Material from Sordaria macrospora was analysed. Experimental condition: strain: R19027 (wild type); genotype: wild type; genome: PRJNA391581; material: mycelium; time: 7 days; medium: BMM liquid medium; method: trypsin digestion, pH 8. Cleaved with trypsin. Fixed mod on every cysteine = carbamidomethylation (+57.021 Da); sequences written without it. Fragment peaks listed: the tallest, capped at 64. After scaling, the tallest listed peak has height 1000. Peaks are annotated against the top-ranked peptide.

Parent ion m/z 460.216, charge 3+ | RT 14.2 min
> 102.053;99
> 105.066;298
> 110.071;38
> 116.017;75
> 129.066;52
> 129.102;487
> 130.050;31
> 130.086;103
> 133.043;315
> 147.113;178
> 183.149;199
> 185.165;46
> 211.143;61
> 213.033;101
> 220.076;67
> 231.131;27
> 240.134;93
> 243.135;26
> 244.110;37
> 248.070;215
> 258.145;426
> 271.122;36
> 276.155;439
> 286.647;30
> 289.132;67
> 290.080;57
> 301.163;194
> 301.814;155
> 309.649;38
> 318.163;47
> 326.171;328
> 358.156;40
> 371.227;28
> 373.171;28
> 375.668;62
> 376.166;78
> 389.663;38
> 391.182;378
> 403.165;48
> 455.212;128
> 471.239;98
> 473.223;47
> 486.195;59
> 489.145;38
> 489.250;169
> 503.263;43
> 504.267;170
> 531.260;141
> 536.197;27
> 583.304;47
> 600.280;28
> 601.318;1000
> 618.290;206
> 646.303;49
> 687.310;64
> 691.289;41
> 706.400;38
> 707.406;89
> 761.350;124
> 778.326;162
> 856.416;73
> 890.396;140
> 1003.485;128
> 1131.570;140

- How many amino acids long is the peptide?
  Residues: 11.

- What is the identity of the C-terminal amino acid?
  Lysine, i.e. K.

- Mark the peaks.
  E immonium 102.053; y1-18 129.102; y1-17 130.086; C(cam) immonium 133.043; y1 147.113; internal-PI-28 183.149; internal-PI 211.143; a2 220.076; internal-IE 243.135; b2 248.070; y2-18 258.145; y2 276.155; internal-CK 289.132; internal-EC 290.080; y5^2 301.163; b5^2 309.649; internal-PID 326.171; b3-18 358.156; internal-KIE 371.227; y3-18 373.171; b3 376.166; b6^2 389.663; y3 391.182; internal-IEC 403.165; internal-PIDE 455.212; b4-18 471.239; b4 489.250; y4 504.267; internal-CKIE 531.260; y5-18 583.304; b5-18 600.280; y5 601.318; b5 618.290; y10^2 646.303; y6 761.350; b6 778.326; y7 890.396; y8 1003.485; y9 1131.570

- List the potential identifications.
  #1 SCKIECPIDEK (0.99)

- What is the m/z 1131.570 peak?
  m/z 1131.570 is identified as y9, representing the last 9 residues (KIECPIDEK), charge 1+.